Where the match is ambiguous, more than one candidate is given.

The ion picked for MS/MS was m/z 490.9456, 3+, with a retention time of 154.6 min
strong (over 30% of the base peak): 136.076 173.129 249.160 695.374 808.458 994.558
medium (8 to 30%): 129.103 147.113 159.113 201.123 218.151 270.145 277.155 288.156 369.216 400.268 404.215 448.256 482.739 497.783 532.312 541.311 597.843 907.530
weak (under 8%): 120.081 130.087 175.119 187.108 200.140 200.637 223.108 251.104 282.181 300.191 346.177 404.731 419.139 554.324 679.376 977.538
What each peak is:
147.113 → y1
218.151 → y2
404.215 → y4
532.312 → y5
695.374 → y6
808.458 → y7
404.731 → y7²⁺
907.530 → y8
994.558 → y9
497.783 → y9²⁺
554.324 → y10²⁺
597.843 → y11²⁺
679.376 → y12²⁺
277.155 → b2
129.103 → y1-H2O
130.087 → y1-NH3
200.140 → y2-H2O
201.123 → y2-NH3
977.538 → y9-NH3
346.177 → b3-H2O
249.160 → a2
159.113 → SV-CO internal
187.108 → SV internal
223.108 → YS-CO internal
251.104 → YS internal
270.145 → SLS-H2O internal
282.181 → LSV-H2O internal
288.156 → SLS internal
300.191 → LSV internal
136.076 → imm Y
Best match: LYSLSVLYKGEAK - 99%
PTMs: none
Precursor mass error: +1.4 ppm
Intensity explained: 79%
Bond coverage: 11 of 12
Source protein: Synaptobrevin homolog YKT6 (YKT6, O15498)
Location: 3-15
Taxon: Homo sapiens
Precursor neutral mass: 1469.815 Da
Residues the ladder does not order: G10-E11

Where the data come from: Sample from Homo sapiens. Recorded for this sample: material: cell line; strain: PEO1. The sample was digested using trypsin. Method used for fragmentation: HCD.